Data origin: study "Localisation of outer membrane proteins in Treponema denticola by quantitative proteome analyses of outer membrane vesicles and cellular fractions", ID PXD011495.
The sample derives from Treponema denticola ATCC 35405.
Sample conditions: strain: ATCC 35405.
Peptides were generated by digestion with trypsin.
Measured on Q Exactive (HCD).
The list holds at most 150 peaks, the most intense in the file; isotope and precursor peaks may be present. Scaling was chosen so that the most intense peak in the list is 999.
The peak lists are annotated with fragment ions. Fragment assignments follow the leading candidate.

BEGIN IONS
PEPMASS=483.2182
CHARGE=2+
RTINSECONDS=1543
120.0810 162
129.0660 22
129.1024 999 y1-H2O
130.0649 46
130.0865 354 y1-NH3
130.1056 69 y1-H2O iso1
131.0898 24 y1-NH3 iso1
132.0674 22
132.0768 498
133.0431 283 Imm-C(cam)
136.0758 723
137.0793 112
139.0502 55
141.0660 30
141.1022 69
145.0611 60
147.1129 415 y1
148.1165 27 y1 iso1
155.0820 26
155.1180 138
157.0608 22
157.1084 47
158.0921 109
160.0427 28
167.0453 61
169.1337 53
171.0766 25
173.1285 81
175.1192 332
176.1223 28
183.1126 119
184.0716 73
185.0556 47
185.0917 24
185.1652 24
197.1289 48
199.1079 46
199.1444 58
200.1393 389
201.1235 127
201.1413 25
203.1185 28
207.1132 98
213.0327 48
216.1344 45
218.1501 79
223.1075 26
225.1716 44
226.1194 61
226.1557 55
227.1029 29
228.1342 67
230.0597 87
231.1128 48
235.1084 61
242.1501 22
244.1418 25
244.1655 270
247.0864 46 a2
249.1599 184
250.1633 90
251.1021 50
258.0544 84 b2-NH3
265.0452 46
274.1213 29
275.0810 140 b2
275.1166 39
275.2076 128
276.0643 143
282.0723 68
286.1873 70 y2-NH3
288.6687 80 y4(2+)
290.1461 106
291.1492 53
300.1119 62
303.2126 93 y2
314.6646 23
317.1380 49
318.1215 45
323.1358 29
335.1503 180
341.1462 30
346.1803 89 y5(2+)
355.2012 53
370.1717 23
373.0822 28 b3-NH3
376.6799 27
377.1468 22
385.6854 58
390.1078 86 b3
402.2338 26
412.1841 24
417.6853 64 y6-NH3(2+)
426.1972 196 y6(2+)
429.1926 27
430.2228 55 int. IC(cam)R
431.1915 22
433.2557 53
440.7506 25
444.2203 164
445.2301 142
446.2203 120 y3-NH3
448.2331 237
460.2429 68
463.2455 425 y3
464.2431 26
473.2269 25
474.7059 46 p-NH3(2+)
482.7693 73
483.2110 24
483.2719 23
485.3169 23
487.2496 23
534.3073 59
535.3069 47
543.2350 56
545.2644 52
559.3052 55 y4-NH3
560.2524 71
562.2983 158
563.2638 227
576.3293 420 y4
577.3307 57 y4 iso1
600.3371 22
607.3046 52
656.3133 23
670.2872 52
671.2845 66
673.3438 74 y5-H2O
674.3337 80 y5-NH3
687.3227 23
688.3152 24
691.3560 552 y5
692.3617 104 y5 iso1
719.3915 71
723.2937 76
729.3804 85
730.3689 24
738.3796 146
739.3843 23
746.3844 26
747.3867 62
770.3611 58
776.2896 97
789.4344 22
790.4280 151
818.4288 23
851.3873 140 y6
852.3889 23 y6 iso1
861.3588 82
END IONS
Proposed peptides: {"NC(cam)DIC(cam)RK": "very strong, 99%"}
Modifications: carbamidomethylation on C2 and carbamidomethylation on C5; Formula: C36H64N14O13S2; Monoisotopic mass: 964.4219 Da; Precursor mass error: -0.0 ppm; Intensity explained: 36%; Cleavages seen: 6 of 6; Protein match: Uncharacterized protein (TDE_1483, Q73MM5); Residues: 5-11; Measured neutral mass: 964.422 Da; Order not fixed by the main ion series: none